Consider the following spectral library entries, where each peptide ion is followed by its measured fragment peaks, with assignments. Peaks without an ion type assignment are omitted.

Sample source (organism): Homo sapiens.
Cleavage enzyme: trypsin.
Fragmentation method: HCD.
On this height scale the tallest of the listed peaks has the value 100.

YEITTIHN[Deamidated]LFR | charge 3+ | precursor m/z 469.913
<pre>
* 102.055|3.1 immonium E
* 110.072|11.8 immonium H
* 120.081|1.7 immonium F
* 136.076|100.0 immonium Y
* 175.108|2.0 internal-TT-CO
* 175.119|5.5 y1
* 185.092|3.0 internal-TT-H2O
* 187.144|7.7 internal-IT-CO
* 197.128|6.2 internal-IT-H2O
* 203.102|2.6 internal-TT
* 215.139|14.9 internal-IT
* 225.123|1.1 internal-EI-H2O
* 243.134|2.6 internal-EI
* 251.151|1.4 internal-IH
* 253.093|2.1 internal-HN[Deamidated]
* 265.118|32.0 a2
* 293.113|12.5 b2
* 305.160|1.3 y2-NH3
* 322.187|2.4 y2
* 344.182|17.5 y5 2+
* 366.177|1.2 internal-IHN[Deamidated]
* 400.724|5.3 y6 2+
* 435.271|17.4 y3
* 442.243|1.4 y7-H2O 2+
* 451.247|6.6 y7 2+
* 453.244|1.1 internal-TTIH
* 492.767|1.9 y8-H2O 2+
* 501.772|15.7 y8 2+
* 532.288|1.3 y4-H2O
* 533.272|1.6 y4-NH3
* 549.309|1.2 y9-H2O 2+
* 550.298|24.6 y4
* 558.314|7.0 y9 2+
* 613.830|4.6 y10-H2O 2+
* 622.835|1.3 y10 2+
* 623.334|1.4 y10 2+ isotope
* 670.331|1.3 y5-NH3
* 687.357|28.2 y5
* 800.440|8.0 y6
* 901.489|9.6 y7
* 1002.536|8.1 y8
</pre>
ID confidence: high, 99%

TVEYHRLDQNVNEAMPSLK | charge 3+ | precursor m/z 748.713
<pre>
* 101.072|9.2 immonium Q
* 102.056|4.9 immonium E
* 110.072|7.8 immonium H
* 129.103|18.0 y1-H2O
* 130.087|11.1 y1-NH3
* 136.076|11.9 immonium Y
* 147.113|19.9 y1
* 157.098|2.3 internal-PS-CO
* 167.082|4.8 internal-PS-H2O
* 173.129|100.0 a2
* 183.114|4.4 b2-H2O
* 185.093|4.1 internal-PS
* 201.124|40.3 b2
* 216.099|2.1 internal-DQ-CO
* 229.120|2.0 internal-VE
* 244.094|12.0 internal-DQ
* 260.199|7.8 y2
* 315.131|4.1 internal-NEA
* 330.167|13.5 b3
* 347.230|2.2 y3
* 357.178|5.2 internal-LDQ
* 426.274|3.8 y4-H2O
* 444.283|52.1 y4
* 507.756|12.0 b8 2+
* 571.784|8.7 b9 2+
* 575.330|6.7 y5
* 620.291|2.0 b10-NH3 2+
* 628.808|27.8 b10 2+
* 630.297|4.9 b5
* 646.360|10.8 y6
* 678.342|9.5 b11 2+
* 735.353|6.2 b12 2+
* 735.852|9.2 b12 2+ isotope
* 743.035|9.1 prec-NH3 3+
* 775.400|6.4 y7
* 786.394|4.4 b6
* 799.889|8.8 b13 2+
* 807.924|7.7 y14 2+
* 826.396|1.9 b14-H2O 2+
* 835.398|10.7 b14 2+
* 876.452|12.9 y15 2+
* 889.448|23.3 y8
* 949.454|1.9 b16 2+
* 957.981|14.3 y16 2+
* 988.504|5.2 y9
* 1013.490|5.6 y17-H2O 2+
* 1013.999|8.7 y17-NH3 2+
* 1014.501|13.4 b8
* 1022.507|29.9 y17 2+
* 1102.547|3.7 y10
* 1142.565|2.1 b9
* 1230.619|2.1 y11
* 1256.607|3.9 b10
</pre>
ID confidence: high, 99%

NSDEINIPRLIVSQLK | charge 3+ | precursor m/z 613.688
<pre>
* 101.071|18.0 immonium Q
* 102.056|18.3 immonium E
* 129.103|69.4 y1-H2O
* 130.087|38.4 y1-NH3
* 147.114|78.3 y1
* 174.089|60.0 a2
* 185.056|11.8 b2-NH3
* 200.140|19.7 internal-IN-CO
* 202.083|56.6 b2
* 228.136|12.0 internal-IN
* 245.078|16.1 internal-DE
* 260.198|40.5 y2
* 300.084|12.8 b3-NH3
* 429.126|10.7 b4-NH3
* 527.346|70.0 y9 2+
* 583.884|13.4 y10 2+
* 584.385|19.3 y10 2+ isotope
* 640.910|100.0 y11 2+
* 697.448|62.3 y12 2+
* 697.951|69.4 y12 2+ isotope
* 761.965|57.5 y13 2+
* 810.482|13.6 y14-H2O 2+
* 819.488|86.4 y14 2+
* 819.988|98.0 y14 2+ isotope
* 1053.682|12.0 y9
* 1346.742|12.1 b12-H2O
</pre>
ID confidence: high, 99%